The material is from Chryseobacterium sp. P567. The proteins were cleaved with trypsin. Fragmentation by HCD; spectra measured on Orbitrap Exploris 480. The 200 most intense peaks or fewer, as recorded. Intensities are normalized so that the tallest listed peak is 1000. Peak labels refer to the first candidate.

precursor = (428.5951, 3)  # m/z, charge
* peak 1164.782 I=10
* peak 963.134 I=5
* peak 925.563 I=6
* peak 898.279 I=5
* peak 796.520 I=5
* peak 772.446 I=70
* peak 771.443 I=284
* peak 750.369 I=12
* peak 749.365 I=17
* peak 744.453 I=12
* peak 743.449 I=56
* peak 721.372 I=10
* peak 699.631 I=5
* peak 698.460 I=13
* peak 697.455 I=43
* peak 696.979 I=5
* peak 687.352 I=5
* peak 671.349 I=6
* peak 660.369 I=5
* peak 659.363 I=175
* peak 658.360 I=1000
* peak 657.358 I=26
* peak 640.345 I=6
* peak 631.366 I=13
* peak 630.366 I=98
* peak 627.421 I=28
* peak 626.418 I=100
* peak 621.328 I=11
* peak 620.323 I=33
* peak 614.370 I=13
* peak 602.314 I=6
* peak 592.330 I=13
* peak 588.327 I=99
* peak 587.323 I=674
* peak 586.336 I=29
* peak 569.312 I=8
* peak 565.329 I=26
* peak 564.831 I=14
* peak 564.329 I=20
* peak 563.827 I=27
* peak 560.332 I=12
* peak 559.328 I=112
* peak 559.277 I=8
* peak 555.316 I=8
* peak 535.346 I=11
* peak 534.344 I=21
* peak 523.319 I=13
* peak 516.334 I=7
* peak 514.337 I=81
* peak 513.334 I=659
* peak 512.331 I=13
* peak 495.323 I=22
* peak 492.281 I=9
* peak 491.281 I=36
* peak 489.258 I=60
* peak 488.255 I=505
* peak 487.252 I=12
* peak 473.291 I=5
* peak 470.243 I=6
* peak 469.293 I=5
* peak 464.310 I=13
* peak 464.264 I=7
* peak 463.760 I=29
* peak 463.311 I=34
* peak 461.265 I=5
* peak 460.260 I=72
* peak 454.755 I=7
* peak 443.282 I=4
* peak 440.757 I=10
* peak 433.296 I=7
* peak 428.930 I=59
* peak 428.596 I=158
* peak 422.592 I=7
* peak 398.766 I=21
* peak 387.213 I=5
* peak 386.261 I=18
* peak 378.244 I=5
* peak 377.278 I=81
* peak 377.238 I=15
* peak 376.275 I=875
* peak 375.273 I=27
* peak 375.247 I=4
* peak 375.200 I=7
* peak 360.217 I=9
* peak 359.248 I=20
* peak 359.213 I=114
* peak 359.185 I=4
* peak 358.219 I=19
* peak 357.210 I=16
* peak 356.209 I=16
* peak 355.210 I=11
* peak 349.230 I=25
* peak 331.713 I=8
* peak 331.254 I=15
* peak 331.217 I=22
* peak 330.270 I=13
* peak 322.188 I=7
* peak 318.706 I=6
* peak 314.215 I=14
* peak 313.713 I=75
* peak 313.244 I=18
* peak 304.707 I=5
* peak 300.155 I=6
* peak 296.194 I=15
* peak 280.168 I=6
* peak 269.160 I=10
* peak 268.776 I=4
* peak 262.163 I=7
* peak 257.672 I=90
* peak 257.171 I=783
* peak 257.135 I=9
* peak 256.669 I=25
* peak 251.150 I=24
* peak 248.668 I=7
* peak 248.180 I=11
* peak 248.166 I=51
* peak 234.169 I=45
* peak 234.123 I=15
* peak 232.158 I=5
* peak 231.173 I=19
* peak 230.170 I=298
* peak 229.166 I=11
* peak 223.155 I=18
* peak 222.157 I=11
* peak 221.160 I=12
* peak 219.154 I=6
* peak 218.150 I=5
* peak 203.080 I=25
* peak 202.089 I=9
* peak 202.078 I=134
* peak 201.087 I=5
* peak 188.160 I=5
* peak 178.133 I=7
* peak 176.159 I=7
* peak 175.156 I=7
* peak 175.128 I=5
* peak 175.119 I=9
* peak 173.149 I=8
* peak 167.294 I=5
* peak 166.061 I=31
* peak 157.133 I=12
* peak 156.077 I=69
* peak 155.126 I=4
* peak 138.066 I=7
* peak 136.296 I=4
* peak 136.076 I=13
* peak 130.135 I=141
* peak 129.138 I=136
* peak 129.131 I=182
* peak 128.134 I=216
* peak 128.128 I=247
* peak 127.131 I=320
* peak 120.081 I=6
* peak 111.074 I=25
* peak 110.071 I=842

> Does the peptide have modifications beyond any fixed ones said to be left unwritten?
Yes, record a TMT 6/10/11-plex tag on the N-terminus and a TMT 6/10/11-plex tag on K7.

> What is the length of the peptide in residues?
The peptide has 7 residues.

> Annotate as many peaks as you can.
m/z 110.07: immonium H
m/z 111.07: immonium H iso1
m/z 127.13: reporter
m/z 128.13: reporter
m/z 128.13: reporter
m/z 129.13: reporter
m/z 129.14: reporter
m/z 130.14: reporter
m/z 223.16: internal LH-CO
m/z 230.17: intact tag
m/z 231.17: intact tag iso1
m/z 251.15: internal LH
m/z 257.17: y2++
m/z 257.67: y2++ iso1
m/z 300.16: internal EVA
m/z 313.71: y3++
m/z 314.22: y3++ iso1
m/z 322.19: internal ALH
m/z 331.22: a1
m/z 349.23: y4++
m/z 359.21: b1
m/z 359.25: y1-NH3
m/z 360.22: b1 iso1
m/z 376.28: y1
m/z 377.28: y1 iso1
m/z 398.77: y5++
m/z 422.59: prec-H2O+++
m/z 428.60: prec+++
m/z 428.93: prec+++ iso1
m/z 454.76: b6++
m/z 460.26: a2
m/z 461.27: a2 iso1
m/z 470.24: b2-H2O
m/z 488.26: b2
m/z 489.26: b2 iso1
m/z 495.32: y2-H2O
m/z 513.33: y2
m/z 514.34: y2 iso1
m/z 559.33: a3
m/z 560.33: a3 iso1
m/z 569.31: b3-H2O
m/z 587.32: b3
m/z 588.33: b3 iso1
m/z 626.42: y3
m/z 627.42: y3 iso1
m/z 630.37: a4
m/z 631.37: a4 iso1
m/z 640.35: b4-H2O
m/z 658.36: b4
m/z 659.36: b4 iso1
m/z 660.37: b4 iso2
m/z 697.46: y4
m/z 698.46: y4 iso1
m/z 743.45: a5
m/z 744.45: a5 iso1
m/z 771.44: b5
m/z 772.45: b5 iso1
m/z 796.52: y5
m/z 925.56: y6

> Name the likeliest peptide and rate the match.
[+229.1629]-EEVALHK[+229.1629], 99%

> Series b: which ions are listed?
b1, b2, b3, b4, b5 and b6.